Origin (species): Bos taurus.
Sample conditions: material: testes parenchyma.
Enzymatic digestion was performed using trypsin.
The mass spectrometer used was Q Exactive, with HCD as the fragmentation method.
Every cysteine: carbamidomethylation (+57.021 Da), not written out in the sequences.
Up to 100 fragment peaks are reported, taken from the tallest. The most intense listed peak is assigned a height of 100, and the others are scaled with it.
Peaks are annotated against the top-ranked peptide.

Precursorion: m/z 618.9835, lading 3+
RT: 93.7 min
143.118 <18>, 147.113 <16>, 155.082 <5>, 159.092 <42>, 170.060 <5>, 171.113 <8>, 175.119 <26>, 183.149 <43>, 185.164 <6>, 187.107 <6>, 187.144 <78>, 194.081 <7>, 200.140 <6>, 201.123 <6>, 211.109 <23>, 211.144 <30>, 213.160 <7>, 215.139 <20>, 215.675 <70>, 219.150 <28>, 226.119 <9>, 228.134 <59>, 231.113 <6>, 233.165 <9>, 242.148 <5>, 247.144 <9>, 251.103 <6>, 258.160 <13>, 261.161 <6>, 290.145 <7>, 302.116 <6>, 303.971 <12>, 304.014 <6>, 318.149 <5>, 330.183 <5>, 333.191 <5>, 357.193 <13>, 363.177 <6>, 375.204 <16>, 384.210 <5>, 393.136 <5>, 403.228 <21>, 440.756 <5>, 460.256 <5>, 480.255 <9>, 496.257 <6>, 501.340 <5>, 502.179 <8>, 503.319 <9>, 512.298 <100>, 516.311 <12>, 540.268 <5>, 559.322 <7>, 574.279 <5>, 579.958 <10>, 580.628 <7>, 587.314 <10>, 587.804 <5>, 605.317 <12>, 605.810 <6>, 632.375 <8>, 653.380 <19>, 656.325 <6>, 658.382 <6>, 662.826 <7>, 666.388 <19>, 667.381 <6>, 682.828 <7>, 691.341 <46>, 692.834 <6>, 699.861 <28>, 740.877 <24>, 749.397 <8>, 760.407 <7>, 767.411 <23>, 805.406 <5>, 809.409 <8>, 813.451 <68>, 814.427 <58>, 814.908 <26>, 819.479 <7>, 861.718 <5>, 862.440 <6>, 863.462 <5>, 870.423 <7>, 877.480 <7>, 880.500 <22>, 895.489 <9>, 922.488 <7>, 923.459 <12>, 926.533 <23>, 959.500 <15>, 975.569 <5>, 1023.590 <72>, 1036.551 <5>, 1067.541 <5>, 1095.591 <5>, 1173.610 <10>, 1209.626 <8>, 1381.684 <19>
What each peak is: 175.119 y1, 290.145 y2, 403.228 y3, 516.311 y4, 653.380 y5, 767.411 y6, 384.210 y6^2+, 880.500 y7, 440.756 y7^2+, 1209.626 y10, 605.317 y10^2+, 662.826 y11^2+, 1381.684 y12, 691.341 y12^2+, 740.877 y13^2+, 228.134 b2, 375.204 b3, 749.397 y6-H2O, 863.462 y7-NH3, 682.828 y12-NH3^2+, 805.406 y14-H2O^2+, 211.109 b2-NH3, 357.193 b3-H2O, 200.140 a2
Rank 1: VQFVGDDDVLNHILDR, 99%
Formula: C81H127N23O27 | Mass error: +0.8 ppm | Backbone bonds with an ion: 12 of 15 | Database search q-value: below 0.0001 | Source protein: Origin recognition complex subunit 2 (ORC2, A6QNM3) | Position in protein: 15-30 | Measured neutral mass: 1853.929 Da | Order not fixed by the main ion series: V1-Q2, D7-V9
Probably co-isolated: GLWVPQHLGIQEYWK [z=3] - 147.113 y1, 171.113 b2, 333.191 y2, 496.257 y3, 923.459 y7, 1036.551 y8, 1173.610 y9